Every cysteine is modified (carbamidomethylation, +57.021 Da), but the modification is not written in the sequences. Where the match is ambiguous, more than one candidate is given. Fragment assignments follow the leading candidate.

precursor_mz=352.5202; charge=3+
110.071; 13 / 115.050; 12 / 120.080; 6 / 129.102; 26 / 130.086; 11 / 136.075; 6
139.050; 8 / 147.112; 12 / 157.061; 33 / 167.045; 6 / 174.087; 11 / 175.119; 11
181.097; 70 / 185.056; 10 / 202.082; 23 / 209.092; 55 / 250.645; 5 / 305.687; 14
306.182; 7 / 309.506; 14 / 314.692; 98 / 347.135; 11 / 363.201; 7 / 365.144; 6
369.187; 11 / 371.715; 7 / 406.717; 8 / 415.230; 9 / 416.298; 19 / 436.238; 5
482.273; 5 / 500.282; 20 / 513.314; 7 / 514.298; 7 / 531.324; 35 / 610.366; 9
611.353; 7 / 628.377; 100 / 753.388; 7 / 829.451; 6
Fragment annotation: 147.112: y1 | 416.298: y3 | 531.324: y4 | 628.377: y5 | 314.692: y5++ | 371.715: y6++ | 829.451: y7 | 415.230: y7++ | 309.506: y8+++ | 129.102: y1-H2O | 130.086: y1-NH3 | 513.314: y4-H2O | 514.298: y4-NH3 | 610.366: y5-H2O | 611.353: y5-NH3 | 305.687: y5-H2O++ | 306.182: y5-NH3++ | 363.201: y6-NH3++ | 406.717: y7-NH3++ | 209.092: b2-H2O | 174.087: int. SN-CO | 202.082: int. SN | 369.187: int. PDR | 482.273: int. PDRL
Top hit: EPSNPDRLK, almost certain
Chemical formula: C44H74N14O16
Monoisotopic mass: 1054.5407 Da
Mass error: -1.8 ppm
Share of listed intensity explained: 69%
Source protein: Eukaryotic translation initiation factor 4B (Eif4b, Q8BGD9)
Protein positions: 129-137
Protein's organism: Mus musculus
Precursor neutral mass: 1054.539 Da

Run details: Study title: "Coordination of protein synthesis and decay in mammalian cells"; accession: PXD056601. Sample source (organism): Mus musculus. Enzyme used for proteolysis: trypsin. The spectra come from Orbitrap Exploris 480, and fragmentation was by HCD.